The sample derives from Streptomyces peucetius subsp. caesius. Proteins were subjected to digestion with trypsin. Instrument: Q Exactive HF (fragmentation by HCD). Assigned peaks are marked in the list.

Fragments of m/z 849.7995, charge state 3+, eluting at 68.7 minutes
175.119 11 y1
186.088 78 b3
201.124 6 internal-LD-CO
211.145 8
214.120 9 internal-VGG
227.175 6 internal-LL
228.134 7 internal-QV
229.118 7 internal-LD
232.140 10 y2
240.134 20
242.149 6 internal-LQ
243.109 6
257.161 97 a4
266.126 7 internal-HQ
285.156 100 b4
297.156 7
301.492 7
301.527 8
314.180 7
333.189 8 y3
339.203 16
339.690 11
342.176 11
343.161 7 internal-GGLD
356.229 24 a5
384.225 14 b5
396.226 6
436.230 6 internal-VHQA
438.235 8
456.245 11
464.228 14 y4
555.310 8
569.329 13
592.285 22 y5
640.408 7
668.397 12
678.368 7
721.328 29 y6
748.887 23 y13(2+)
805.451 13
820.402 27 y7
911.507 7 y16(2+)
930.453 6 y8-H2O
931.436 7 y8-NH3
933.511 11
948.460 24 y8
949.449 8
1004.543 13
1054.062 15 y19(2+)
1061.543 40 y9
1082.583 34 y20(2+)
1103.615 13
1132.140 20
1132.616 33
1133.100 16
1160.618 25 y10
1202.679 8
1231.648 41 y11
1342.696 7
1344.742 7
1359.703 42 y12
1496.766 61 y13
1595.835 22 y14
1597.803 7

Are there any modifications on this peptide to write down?
Modifications to report: none.

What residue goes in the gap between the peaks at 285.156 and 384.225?
For a gap of 99.069, the match is valine (V), with residue mass 99.068.

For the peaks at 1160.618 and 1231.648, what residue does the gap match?
Gap: 71.030 | Match: alanine (A) | Residue mass: 71.037

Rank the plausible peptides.
* GGAVVGGLDLLVHQAVLQVEQMTGR (0.99)

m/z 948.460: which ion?
Assignment for m/z 948.460: y8, i.e. the last 8 residues (QVEQMTGR), charge 1+.

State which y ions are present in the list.
y1, y2, y3, y4, y5, y6, y7, y8, y9, y10, y11, y12, y13, y14, y16, y19 and y20.

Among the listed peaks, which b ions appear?
b3, b4 and b5.

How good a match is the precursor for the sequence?
Referenced to the computed m/z of 849.7952, the error is +5.0 ppm.